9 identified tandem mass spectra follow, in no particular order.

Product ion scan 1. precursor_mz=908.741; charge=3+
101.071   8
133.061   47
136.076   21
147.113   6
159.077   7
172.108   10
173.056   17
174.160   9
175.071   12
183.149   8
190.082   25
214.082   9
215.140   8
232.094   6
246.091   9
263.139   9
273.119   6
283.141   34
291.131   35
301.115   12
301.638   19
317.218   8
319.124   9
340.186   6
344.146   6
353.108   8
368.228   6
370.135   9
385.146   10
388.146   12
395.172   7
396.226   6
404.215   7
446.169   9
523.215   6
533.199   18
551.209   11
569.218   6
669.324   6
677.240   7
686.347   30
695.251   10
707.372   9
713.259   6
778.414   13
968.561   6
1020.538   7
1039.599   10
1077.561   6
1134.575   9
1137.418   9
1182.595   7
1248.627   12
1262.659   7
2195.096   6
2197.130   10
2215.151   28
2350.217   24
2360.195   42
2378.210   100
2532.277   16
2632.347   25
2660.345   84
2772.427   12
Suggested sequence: NMNC[Carbamidomethyl]IEM[Oxidation]GGNPLENGGIEAGAFDGLK
Posterior probability: 85%
Could also be: anything else, probability 15%
Residues whose order the peaks leave open: N1-M2, N3-N10, P11-E13, I17-E18, G20-D23, G24-L25
Peak annotations:
ion	m/z
y1	147.113
b2	246.091
y3	317.218
y7	707.372
y8	778.414
y10	1020.538
y11	1077.561
y12	1134.575
b10	1137.418
y13	1248.627

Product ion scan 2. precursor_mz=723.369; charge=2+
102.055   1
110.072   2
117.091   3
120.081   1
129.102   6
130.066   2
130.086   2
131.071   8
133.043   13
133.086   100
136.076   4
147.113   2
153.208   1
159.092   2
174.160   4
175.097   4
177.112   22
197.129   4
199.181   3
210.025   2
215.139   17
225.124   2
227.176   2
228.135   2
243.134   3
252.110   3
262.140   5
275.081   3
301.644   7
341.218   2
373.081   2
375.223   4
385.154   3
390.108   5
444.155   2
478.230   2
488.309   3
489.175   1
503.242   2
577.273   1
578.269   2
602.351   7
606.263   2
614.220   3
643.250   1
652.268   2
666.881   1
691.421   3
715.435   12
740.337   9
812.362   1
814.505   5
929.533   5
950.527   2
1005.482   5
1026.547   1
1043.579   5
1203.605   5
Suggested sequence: EIC[Carbamidomethyl]NDVLNLLDK
Posterior probability: 99%
Residues whose order the peaks leave open: E1-I2
Peak annotations:
ion	m/z
a1	102.055
y1-H2O	129.102
y1-NH3	130.086
Imm-C(cam)	133.043
y1	147.113
a2	215.139
b2-H2O	225.124
b2	243.134
y2	262.140
LNL internal	341.218
y3	375.223
b3-H2O	385.154
C[Carbamidomethyl]ND internal	390.108
y4	488.309
C[Carbamidomethyl]NDV internal	489.175
y5	602.351
b5-H2O	614.220
y6	715.435
y7	814.505
y8	929.533
y9-NH3	1026.547
y9	1043.579
y10	1203.605

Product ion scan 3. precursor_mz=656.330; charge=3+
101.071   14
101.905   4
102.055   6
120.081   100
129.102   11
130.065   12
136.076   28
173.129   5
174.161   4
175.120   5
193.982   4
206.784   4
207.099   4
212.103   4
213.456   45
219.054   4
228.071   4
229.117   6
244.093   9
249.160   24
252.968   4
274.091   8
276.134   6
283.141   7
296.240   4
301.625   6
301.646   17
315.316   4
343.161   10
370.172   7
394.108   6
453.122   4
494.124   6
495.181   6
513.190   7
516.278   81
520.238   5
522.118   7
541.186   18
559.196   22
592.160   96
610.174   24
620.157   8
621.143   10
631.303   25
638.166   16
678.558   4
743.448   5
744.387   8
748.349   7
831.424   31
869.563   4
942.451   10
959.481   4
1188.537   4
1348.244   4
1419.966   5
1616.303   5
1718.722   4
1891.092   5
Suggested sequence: YLNEVELFQSIDPNASK
Posterior probability: 90%
Residues whose order the peaks leave open: Y1-E4, V5-E6, L7-F8, P13-K17
Peak annotations:
ion	m/z
Imm-Q	101.071
Imm-E	102.055
Imm-F	120.081
y1-H2O	129.102
Imm-Y	136.076
a2	249.160
PNA internal	283.141
NEV internal	343.161
PNAS internal	370.172
y5	516.278
b4	520.238
y6	631.303
y7	744.387
b6	748.349
y8	831.424
y9-NH3	942.451
y9	959.481

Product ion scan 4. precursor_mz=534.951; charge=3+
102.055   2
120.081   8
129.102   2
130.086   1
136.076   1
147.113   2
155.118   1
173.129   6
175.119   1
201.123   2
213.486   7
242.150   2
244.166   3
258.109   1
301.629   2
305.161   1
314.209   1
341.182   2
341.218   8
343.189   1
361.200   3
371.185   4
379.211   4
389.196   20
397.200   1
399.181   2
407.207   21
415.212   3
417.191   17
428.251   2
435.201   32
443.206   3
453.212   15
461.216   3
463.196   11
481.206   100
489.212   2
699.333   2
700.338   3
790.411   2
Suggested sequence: SLLQELESFQSPPK
Posterior probability: 90%
Residues whose order the peaks leave open: S1-L2, Q4-E7, S8-Q10
Peak annotations:
ion	m/z
Imm-E	102.055
Imm-F	120.081
y1-H2O	129.102
y1-NH3	130.086
y1	147.113
a2	173.129
b2	201.123
y2	244.166
b3	314.209
y3	341.218
y6-H2O^2+	343.189
y4	428.251
y7	790.411

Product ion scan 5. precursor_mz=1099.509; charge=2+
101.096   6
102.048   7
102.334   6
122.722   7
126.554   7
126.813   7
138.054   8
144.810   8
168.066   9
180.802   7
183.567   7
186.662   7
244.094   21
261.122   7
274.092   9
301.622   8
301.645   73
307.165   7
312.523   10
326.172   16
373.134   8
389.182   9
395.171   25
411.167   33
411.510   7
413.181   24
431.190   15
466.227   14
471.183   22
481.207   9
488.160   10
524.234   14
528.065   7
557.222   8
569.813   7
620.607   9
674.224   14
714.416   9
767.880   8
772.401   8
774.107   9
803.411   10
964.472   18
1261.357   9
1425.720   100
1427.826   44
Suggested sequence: NEEDDAVPTLYNSLIDFDK
Posterior probability: 90%
Residues whose order the peaks leave open: N1-E2, D5-A6, P8-I15, D16-K19
Peak annotations:
ion	m/z
b2	244.094
b3	373.134
b4	488.160
y4	524.234
b6	674.224
y12	1425.720

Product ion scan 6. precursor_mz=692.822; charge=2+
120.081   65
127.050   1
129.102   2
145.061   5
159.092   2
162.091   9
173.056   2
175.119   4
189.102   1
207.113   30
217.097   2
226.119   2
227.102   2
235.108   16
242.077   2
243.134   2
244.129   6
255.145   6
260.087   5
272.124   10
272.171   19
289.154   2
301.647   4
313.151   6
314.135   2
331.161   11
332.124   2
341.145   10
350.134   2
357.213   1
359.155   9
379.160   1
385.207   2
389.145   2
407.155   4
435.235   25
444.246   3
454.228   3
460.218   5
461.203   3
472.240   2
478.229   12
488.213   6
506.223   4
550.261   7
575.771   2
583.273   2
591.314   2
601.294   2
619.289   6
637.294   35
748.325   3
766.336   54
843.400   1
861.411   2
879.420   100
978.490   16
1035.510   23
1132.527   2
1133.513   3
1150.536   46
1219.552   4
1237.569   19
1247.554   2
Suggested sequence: YQDVLPYDDTR
Posterior probability: 98%
Residues whose order the peaks leave open: Y1-D3, P6-Y7, D8-T10
Peak annotations:
ion	m/z
y1	175.119
a3	379.160
b3-H2O	389.145
b3	407.155
a4	478.229
b4-H2O	488.213
b4	506.223
b5-H2O	601.294
y6-H2O	748.325
y6	766.336
b7-H2O	861.411
b7	879.420
y8	978.490

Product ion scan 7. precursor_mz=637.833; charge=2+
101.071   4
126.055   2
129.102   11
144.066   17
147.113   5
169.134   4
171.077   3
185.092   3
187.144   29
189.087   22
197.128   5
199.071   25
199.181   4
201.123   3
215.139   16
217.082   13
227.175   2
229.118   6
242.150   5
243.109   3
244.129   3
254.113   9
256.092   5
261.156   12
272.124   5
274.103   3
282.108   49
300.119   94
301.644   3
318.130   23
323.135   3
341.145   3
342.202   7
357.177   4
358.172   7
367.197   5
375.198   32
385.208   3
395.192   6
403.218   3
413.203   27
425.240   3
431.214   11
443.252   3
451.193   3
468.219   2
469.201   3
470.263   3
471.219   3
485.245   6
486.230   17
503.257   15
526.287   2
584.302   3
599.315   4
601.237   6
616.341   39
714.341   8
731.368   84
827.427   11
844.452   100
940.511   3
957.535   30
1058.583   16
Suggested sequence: DTTLLDLQNNK
Posterior probability: 99%
Residues whose order the peaks leave open: D1-T2
Peak annotations:
ion	m/z
Imm-Q	101.071
y1-H2O	129.102
y1	147.113
TL-CO internal	187.144
a2	189.087
TL-H2O internal	197.128
b2-H2O	199.071
LL-CO internal	199.181
LD-CO internal	201.123
TL internal	215.139
b2	217.082
LL internal	227.175
LD internal	229.118
LQ internal	242.150
QN internal	243.109
y2-NH3	244.129
y2	261.156
b3-H2O	300.119
b3	318.130
LLD internal	342.202
DLQ internal	357.177
y3-NH3	358.172
y3	375.198
a4	403.218
b4-H2O	413.203
b4	431.214
TLLD internal	443.252
y8-H2O^2+	470.263
DLQN internal	471.219
y4-H2O	485.245
y4-NH3	486.230
y4	503.257
b5-H2O	526.287
y5-NH3	599.315
y5	616.341
y6-NH3	714.341
y6	731.368
y7-NH3	827.427
y7	844.452
y8-NH3	940.511
y8	957.535
y9	1058.583

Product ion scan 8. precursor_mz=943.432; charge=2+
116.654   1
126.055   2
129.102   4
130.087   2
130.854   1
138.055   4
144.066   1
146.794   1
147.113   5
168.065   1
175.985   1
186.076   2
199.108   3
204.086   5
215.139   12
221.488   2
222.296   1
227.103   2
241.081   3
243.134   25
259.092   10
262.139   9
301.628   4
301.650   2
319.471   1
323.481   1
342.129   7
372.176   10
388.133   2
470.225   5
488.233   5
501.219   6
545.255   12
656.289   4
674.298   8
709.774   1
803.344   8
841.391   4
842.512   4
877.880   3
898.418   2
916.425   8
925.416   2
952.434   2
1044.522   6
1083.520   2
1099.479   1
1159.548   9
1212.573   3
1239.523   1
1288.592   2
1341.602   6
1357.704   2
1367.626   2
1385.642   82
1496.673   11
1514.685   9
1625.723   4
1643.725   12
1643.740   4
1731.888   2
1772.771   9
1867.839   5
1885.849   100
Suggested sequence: LEEEPEDKLEEGPEDK
Posterior probability: 99%
Residues whose order the peaks leave open: P13-E14
Peak annotations:
ion	m/z
y1-H2O	129.102
y1-NH3	130.087
y1	147.113
EP-CO internal	199.108
a2	215.139
EP internal	227.103
EE-H2O internal	241.081
b2	243.134
EE internal	259.092
y2	262.139
PED internal	342.129
b3	372.176
EEE internal	388.133
y4-H2O	470.225
y4	488.233
b4	501.219
y5	545.255
y6-H2O	656.289
y6	674.298
y7	803.344
y15-H2O^2+	877.880
y8-H2O	898.418
y8	916.425
y9	1044.522
b9	1083.520
y10	1159.548
y11	1288.592
b11	1341.602
y12-H2O	1367.626
y12	1385.642
y13-H2O	1496.673
y13	1514.685
y14-H2O	1625.723
y14	1643.725
y15	1772.771
prec	1885.849

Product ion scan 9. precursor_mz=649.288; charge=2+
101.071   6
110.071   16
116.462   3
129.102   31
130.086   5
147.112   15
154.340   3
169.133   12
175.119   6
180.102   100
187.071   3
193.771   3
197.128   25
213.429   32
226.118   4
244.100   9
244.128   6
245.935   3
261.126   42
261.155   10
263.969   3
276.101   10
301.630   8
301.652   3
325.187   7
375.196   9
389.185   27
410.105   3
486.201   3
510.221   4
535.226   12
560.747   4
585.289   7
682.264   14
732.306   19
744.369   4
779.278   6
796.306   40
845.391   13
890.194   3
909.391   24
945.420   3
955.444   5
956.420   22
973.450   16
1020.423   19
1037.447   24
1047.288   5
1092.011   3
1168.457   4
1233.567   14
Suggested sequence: LM[Oxidation]QLNM[Oxidation]C[Carbamidomethyl]NNK
Posterior probability: 99%
Residues whose order the peaks leave open: L1-M2
Peak annotations:
ion	m/z
Imm-Q	101.071
y1-H2O	129.102
y1-NH3	130.086
y1	147.112
b2-CH4SO	197.128
y2-NH3	244.128
b2	261.126
y2	261.155
b3-CH4SO	325.187
y3	375.196
b3	389.185
y4	535.226
y5	682.264
y6-CH4SO	732.306
y6-NH3	779.278
y6	796.306
y7-CH4SO	845.391
y7	909.391
y8-CH4SO	973.450
y8-NH3	1020.423
y8	1037.447

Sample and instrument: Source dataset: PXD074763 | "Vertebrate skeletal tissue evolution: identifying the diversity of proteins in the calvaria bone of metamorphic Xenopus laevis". This sample is of Xenopus laevis origin. The study characterises the protein composition of calvaria (frontoparietal) bone from metamorphic Xenopus laevis tadpoles, to compare variation between sister proteins produced by gene duplication. Bone matrix proteins were extracted sequentially with guanidine (E1) and then EDTA (E2) and analysed by shotgun proteomics. Protease for the digest: trypsin. Data acquired on Q Exactive HF-X. The peak lists were processed by MaxQuant, which moves fragments of known charge to their 1+ m/z.